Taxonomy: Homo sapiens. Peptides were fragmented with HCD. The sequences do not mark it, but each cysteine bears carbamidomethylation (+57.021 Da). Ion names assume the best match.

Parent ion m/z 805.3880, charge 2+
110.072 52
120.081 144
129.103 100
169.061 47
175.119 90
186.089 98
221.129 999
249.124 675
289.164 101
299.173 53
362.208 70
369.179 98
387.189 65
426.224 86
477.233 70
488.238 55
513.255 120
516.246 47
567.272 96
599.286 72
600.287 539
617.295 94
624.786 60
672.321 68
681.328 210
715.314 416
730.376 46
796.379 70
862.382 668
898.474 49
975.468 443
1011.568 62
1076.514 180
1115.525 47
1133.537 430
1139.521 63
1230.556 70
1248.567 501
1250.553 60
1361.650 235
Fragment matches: y1 = 175.119 | y2 = 289.164 | y3 = 426.224 | y4 = 513.255 | y5 = 600.287 | y6 = 715.314 | y7 = 862.382 | y8 = 975.468 | y8^2+ = 488.238 | y9 = 1076.514 | y10 = 1133.537 | y10^2+ = 567.272 | y11 = 1248.567 | y11^2+ = 624.786 | y12 = 1361.650 | y12^2+ = 681.328 | b2 = 249.124 | b3 = 362.208 | b4 = 477.233 | y10-18 = 1115.525 | y11-18 = 1230.556 | y12-18^2+ = 672.321 | b5-18 = 516.246 | b6-18 = 617.295 | b7-18 = 730.376 | a2 = 221.129 | prec-18^2+ = 796.379 | internal LDGT = 387.189 | imm H = 110.072 | imm F = 120.081
Sequence: TFLDGTLFDSSHNR, 0.99
Explained intensity: 91%
Protein match: Peptidyl-prolyl cis-trans isomerase FKBP9 (FKBP9, O95302)
Position in protein: 176-189
Taxon: Homo sapiens
Stretches of unproven order: T1-F2